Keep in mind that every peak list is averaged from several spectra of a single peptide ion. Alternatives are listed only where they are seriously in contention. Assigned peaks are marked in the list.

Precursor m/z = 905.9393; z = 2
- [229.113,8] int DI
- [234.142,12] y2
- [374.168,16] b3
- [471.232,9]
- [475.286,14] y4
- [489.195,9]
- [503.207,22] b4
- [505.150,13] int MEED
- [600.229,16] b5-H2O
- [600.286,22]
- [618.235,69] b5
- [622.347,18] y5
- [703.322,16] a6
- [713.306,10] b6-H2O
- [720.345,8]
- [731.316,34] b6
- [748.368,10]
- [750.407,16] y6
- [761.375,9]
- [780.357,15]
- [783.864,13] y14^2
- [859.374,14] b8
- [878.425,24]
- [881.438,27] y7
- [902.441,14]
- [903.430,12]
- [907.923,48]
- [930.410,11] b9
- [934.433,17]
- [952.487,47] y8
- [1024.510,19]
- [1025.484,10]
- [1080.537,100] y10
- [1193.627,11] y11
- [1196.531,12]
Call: LMEEDIGAAMQFLQSK
Assignment confidence: very strong, 99%
Bond coverage: 11 of 15

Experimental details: Sample origin: Zea mays. Ions fragmented via CID.